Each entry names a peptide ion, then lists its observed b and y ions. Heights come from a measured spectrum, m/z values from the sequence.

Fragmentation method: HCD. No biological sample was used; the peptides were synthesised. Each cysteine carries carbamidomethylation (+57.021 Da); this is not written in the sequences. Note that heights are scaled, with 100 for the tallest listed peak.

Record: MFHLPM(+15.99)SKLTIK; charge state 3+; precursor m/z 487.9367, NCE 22
mz 592.347 intensity 100 y10 2+;
mz 467.276 intensity 39 y8 2+;
mz 523.818 intensity 36 y9 2+;
mz 665.881 intensity 33 y11 2+;
mz 416.175 intensity 18 b3;
mz 279.116 intensity 17 b2;
mz 147.113 intensity 11 y1;
mz 658.349 intensity 11 b11 2+;
mz 933.544 intensity 10 y8;
mz 529.259 intensity 9 b4;
mz 601.807 intensity 6 b10 2+;
mz 474.329 intensity 4 y4;
mz 551.283 intensity 3 b9 2+;
mz 689.456 intensity 3 y6;
mz 260.197 intensity 2 y2;
mz 387.177 intensity 1 b6 2+

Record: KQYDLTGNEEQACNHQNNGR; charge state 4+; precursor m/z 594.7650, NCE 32
mz 535.731 intensity 100 y9 2+;
mz 664.281 intensity 63 y11 2+;
mz 648.335 intensity 57 b5;
mz 535.251 intensity 48 b4;
mz 599.760 intensity 48 y10 2+;
mz 500.212 intensity 37 y8 2+;
mz 588.285 intensity 31 y5;
mz 728.803 intensity 29 y12 2+;
mz 814.335 intensity 28 y14 2+;
mz 460.226 intensity 24 y4;
mz 749.383 intensity 24 b6;
mz 725.344 intensity 22 y6;
mz 839.387 intensity 17 y7;
mz 785.824 intensity 13 y13 2+;
mz 920.447 intensity 13 b8;
mz 999.417 intensity 13 y8;
mz 363.176 intensity 12 y6 2+;
mz 420.197 intensity 12 y7 2+;
mz 1070.454 intensity 12 y9;
mz 346.183 intensity 11 y3;
mz 232.140 intensity 9 y2;
mz 525.249 intensity 9 b9 2+;
mz 1049.490 intensity 9 b9;
mz 375.195 intensity 7 b6 2+;
mz 175.119 intensity 5 y1;
mz 257.161 intensity 5 b2;
mz 864.859 intensity 5 y15 2+;
mz 357.490 intensity 2 y9 3+;
mz 400.176 intensity 2 y10 3+;
mz 576.908 intensity 2 y15 3+;
mz 1178.532 intensity 2 b10;
mz 1198.513 intensity 2 y10

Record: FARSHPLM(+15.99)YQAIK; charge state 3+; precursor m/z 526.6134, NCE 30
mz 599.305 intensity 100 b5;
mz 490.268 intensity 59 y8 2+;
mz 659.822 intensity 49 b11 2+;
mz 624.303 intensity 38 b10 2+;
mz 147.113 intensity 33 y1;
mz 769.391 intensity 21 y6;
mz 478.742 intensity 19 b8 2+;
mz 300.156 intensity 15 b5 2+;
mz 560.274 intensity 14 b9 2+;
mz 405.224 intensity 12 b7 2+;
mz 260.197 intensity 11 y2;
mz 348.682 intensity 9 b6 2+;
mz 622.356 intensity 9 y5;
mz 882.475 intensity 8 y7;
mz 979.528 intensity 5 y8;
mz 462.246 intensity 4 b4;
mz 716.364 intensity 4 b12 2+;
mz 809.442 intensity 4 b7;
mz 331.234 intensity 3 y3;
mz 956.477 intensity 3 b8;
mz 219.113 intensity 2 b2;
mz 375.214 intensity 2 b3;
mz 459.293 intensity 2 y4

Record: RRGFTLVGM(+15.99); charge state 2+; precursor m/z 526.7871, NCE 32
mz 166.053 intensity 100 y1;
mz 223.075 intensity 90 y2;
mz 415.753 intensity 79 b7 2+;
mz 444.264 intensity 50 b8 2+;
mz 366.219 intensity 44 b6 2+;
mz 731.431 intensity 26 b6;
mz 309.677 intensity 20 b5 2+;
mz 887.521 intensity 18 b8;
mz 830.500 intensity 17 b7;
mz 313.210 intensity 12 b2;
mz 618.347 intensity 12 b5;
mz 322.143 intensity 11 y3

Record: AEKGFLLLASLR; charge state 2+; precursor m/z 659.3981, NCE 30
mz 559.356 intensity 100 y5;
mz 989.614 intensity 86 y9;
mz 672.440 intensity 35 y6;
mz 785.524 intensity 34 y7;
mz 932.593 intensity 22 y8;
mz 446.272 intensity 21 y4;
mz 1117.709 intensity 12 y10;
mz 386.203 intensity 11 b4;
mz 533.272 intensity 11 b5;
mz 646.356 intensity 10 b6;
mz 175.119 intensity 7 y1;
mz 201.087 intensity 7 b2;
mz 375.235 intensity 7 y3;
mz 623.880 intensity 6 y11 2+;
mz 759.440 intensity 6 b7;
mz 329.182 intensity 4 b3;
mz 872.524 intensity 3 b8;
mz 288.203 intensity 2 y2;
mz 943.561 intensity 1 b9

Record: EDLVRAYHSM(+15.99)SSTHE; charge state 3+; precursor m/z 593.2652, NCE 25
mz 492.749 intensity 100 b8 2+

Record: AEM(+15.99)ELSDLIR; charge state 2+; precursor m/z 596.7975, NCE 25
mz 496.758 intensity 100 y8 2+;
mz 603.346 intensity 83 y5;
mz 716.430 intensity 41 y6;
mz 845.473 intensity 41 y7;
mz 992.508 intensity 27 y8;
mz 201.087 intensity 24 b2;
mz 477.165 intensity 21 b4;
mz 348.122 intensity 19 b3;
mz 516.314 intensity 17 y4;
mz 175.119 intensity 14 y1;
mz 590.249 intensity 12 b5;
mz 401.287 intensity 10 y3;
mz 561.279 intensity 9 y9 2+;
mz 288.203 intensity 8 y2;
mz 677.281 intensity 2 b6;
mz 905.392 intensity 2 b8;
mz 792.308 intensity 1 b7;
mz 1018.476 intensity 1 b9

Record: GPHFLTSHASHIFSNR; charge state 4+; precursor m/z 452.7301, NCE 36
mz 523.262 intensity 100 y4;
mz 376.194 intensity 47 y3;
mz 636.346 intensity 26 y5;
mz 860.437 intensity 17 y7;
mz 175.119 intensity 16 y1;
mz 292.140 intensity 13 b3;
mz 931.474 intensity 13 y8;
mz 439.209 intensity 10 b4;
mz 534.770 intensity 9 y9 2+;
mz 773.405 intensity 9 y6;
mz 387.206 intensity 8 y6 2+;
mz 552.293 intensity 6 b5;
mz 155.081 intensity 5 b2;
mz 628.810 intensity 5 y11 2+;
mz 289.162 intensity 4 y2;
mz 430.722 intensity 4 y7 2+;
mz 466.241 intensity 4 y8 2+;
mz 474.738 intensity 4 b9 2+;
mz 578.286 intensity 4 y10 2+;
mz 1035.501 intensity 4 b10;
mz 457.237 intensity 3 y12 3+;
mz 518.254 intensity 3 b10 2+;
mz 653.341 intensity 3 b6;
mz 685.352 intensity 3 y12 2+;
mz 740.373 intensity 3 b7;
mz 948.469 intensity 3 b9;
mz 586.783 intensity 1 b11 2+